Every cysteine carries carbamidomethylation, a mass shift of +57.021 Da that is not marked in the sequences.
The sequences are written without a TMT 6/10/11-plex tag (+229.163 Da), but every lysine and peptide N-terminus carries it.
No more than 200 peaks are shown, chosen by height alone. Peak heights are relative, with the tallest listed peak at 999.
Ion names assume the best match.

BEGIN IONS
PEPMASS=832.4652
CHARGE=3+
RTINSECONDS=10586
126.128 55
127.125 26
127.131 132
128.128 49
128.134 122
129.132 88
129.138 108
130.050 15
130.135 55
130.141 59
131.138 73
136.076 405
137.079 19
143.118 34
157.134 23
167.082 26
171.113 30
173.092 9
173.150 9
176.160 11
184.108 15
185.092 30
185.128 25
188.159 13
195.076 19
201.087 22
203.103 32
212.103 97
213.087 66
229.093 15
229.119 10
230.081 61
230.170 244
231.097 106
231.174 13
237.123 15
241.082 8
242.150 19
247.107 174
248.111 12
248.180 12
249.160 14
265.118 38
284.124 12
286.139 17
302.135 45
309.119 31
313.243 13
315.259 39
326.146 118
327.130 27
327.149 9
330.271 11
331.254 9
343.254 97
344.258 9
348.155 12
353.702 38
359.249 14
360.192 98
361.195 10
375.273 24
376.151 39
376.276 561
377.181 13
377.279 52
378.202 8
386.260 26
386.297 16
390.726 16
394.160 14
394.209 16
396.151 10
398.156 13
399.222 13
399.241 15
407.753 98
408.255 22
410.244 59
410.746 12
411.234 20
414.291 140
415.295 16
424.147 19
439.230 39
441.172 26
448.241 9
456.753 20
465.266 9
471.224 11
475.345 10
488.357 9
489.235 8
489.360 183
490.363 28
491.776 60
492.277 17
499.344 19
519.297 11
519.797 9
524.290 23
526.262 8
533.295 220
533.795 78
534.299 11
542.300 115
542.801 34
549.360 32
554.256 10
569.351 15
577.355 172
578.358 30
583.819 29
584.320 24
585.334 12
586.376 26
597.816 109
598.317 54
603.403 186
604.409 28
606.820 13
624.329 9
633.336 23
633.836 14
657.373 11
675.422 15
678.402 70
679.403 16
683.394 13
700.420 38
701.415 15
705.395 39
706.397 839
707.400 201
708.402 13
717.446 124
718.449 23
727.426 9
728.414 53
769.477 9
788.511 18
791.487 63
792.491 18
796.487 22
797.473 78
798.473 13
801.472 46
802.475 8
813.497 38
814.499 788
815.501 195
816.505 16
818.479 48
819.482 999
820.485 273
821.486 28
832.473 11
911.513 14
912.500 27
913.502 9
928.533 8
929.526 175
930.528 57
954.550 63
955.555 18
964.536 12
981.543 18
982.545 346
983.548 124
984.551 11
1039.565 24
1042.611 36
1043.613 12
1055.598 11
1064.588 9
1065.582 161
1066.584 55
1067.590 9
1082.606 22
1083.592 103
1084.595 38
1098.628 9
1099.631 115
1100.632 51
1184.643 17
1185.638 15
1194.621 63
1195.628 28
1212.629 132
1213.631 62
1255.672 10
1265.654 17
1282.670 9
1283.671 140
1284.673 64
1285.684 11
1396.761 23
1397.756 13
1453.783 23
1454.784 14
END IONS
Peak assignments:
819.482 b5
706.397 b4
814.499 y5
376.276 y1
136.076 imm Y
982.545 b6
820.485 b5 M+1
230.170 cleaved tag
707.400 b4 M+1
815.501 y5 M+1
603.403 y3
489.360 y2
929.526 y6
247.107 YT-H2O internal
577.355 b3
1065.582 b7-H2O
414.291 b2
1283.671 b9
127.131 tag reporter
1212.629 b8
983.548 b6 M+1
717.446 y4
128.134 tag reporter
326.146 PNN internal
1099.631 y8
129.138 tag reporter
231.097 TE internal
1083.592 b7
360.192 LYT-H2O internal
407.753 y5^2+
343.254 b1
212.103 PN internal
129.132 tag reporter
797.473 y5-NH3
131.138 tag reporter
678.402 a4
213.087 DP internal
1284.673 b9 M+1
954.550 a6
1194.621 b8-H2O
791.487 a5
1213.631 b8 M+1
130.141 tag reporter
930.528 y6 M+1
126.128 tag reporter
1066.584 b7-H2O M+1
130.135 tag reporter
377.279 y1 M+1
1100.632 y8 M+1
128.128 tag reporter
801.472 b5-H2O
302.135 TEA internal
376.151 YTE-H2O internal
315.259 a1
439.230 PNNI internal
1084.595 b7 M+1
700.420 y4-NH3
265.118 YT internal
1042.611 y7
143.118 LG-CO internal
549.360 a3
203.103 TE-CO internal
185.092 DP-CO internal
578.358 b3 M+1
171.113 LG internal
490.363 y2 M+1
1195.628 b8-H2O M+1
604.409 y3 M+1
821.486 b5 M+2
327.130 DPN internal
912.500 y6-NH3
127.125 tag reporter
441.172 DPNN internal
586.376 y3-NH3
185.128 AL internal
157.134 AL-CO internal
1453.783 b11
1396.761 b10
718.449 y4 M+1
1082.606 y8-NH3
408.255 y5^2+ M+1
201.087 EA internal
456.753 y6-NH3^2+
137.079 imm Y M+1
242.150 ALG internal
792.491 a5 M+1
955.555 a6 M+1
1184.643 a8
286.139 GID internal
1265.654 b9-H2O
679.403 a4 M+1
386.297 a2
816.505 y5 M+2
415.295 b2 M+1
237.123 YT-CO internal
229.093 NN internal
184.108 PN-CO internal
399.241 y5-NH3^2+
1185.638 a8 M+1
394.160 YTE internal
1454.784 b11 M+1
911.513 y6-H2O
359.249 y1-NH3
231.174 cleaved tag M+1
399.222 LGID internal
708.402 b4 M+2
798.473 y5-NH3 M+1
1397.756 b10 M+1
284.124 TEA-H2O internal
1043.613 y7 M+1
964.536 b6-H2O
248.111 YT-H2O internal M+1
1055.598 a7
984.551 b6 M+2
1285.684 b9 M+2
1255.672 a9
361.195 LYT-H2O internal M+1
229.119 ID internal
913.502 y6-NH3 M+1
465.266 y6^2+
173.092 EA-CO internal
1067.590 b7-H2O M+2
344.258 b1 M+1
327.149 PNN internal M+1
378.202 LYT internal
802.475 b5-H2O M+1
Call: LAYELYTEALGIDPNNIK, 0.99
Formula: C109[13C]8H185N23[15N]2O34
Error: +0.5 ppm
Share of listed intensity explained: 85%
Bonds covered: 17 of 17
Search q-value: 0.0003
Protein match: DnaJ homolog subfamily C member 7 (DNAJC7, Q99615)
Species: Homo sapiens
Precursor neutral mass: 2494.374 Da

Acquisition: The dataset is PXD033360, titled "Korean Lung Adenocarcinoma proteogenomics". The origin of the sample is Homo sapiens. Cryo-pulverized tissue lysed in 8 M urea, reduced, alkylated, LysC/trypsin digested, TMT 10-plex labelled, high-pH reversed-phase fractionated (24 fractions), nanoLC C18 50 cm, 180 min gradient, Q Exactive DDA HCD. Conditions of this sample: material: lung tissue; clinical group: never-smoker lung adenocarcinoma without EGFR or ALK alteration; extract: tryptic peptides, high-pH reversed-phase fraction, global proteome; fraction: 6. Peptides were produced with trypsin as the protease. Data were collected with HCD fragmentation on Q Exactive.